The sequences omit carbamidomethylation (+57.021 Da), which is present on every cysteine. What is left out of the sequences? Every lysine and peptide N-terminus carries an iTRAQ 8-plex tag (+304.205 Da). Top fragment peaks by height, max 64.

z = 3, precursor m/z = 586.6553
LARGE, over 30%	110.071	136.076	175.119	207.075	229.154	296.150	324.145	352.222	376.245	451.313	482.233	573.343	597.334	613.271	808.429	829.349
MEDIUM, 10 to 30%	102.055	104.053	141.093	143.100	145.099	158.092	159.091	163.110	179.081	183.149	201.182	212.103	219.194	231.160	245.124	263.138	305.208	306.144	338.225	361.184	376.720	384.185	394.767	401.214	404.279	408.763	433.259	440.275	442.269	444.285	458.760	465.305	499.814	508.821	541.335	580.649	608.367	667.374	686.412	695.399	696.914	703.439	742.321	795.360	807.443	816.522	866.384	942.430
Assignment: RIEILSEMGYSR
Estimated probability: 0.99
Lower-ranked matches: n/a
Intensity explained: 37% | Bond coverage: 9 of 11 | Protein: non-specific serine/threonine protein kinase (C7M84_017236, A0A3R7M1P5) | Location: 262-273 | Species: Penaeus vannamei
Peaks accounted for: Imm-E at 102.055 | Imm-M at 104.053 | Imm-Y at 136.076 | y(1)-NH3+ at 158.092 | y(1)+ at 175.119 | b(1)++ at 231.160 | y(2)-NH3+ at 245.124 | b(3)++ at 352.222 | b(4)++ at 408.763 | b(5)++ at 465.305 | y(4)+ at 482.233 | b(6)-H2O++ at 499.814 | b(6)++ at 508.821 | b(7)++ at 573.343 | parent-H2O+++ at 580.649 | y(5)+ at 613.271 | b(9)++ at 667.374 | b(3)-NH3+ at 686.412 | b(3)+ at 703.439 | y(6)+ at 742.321 | b(4)+ at 816.522 | y(7)+ at 829.349 | y(8)+ at 942.430

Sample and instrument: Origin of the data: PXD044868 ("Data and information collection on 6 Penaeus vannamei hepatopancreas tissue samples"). Sampled organism(s): Penaeus vannamei. Sample details: material: hepatopancreas; treatment: white spot syndrome virus infection; time: 12 h post infection. Cleaved with trypsin. Instrument used: Q Exactive HF.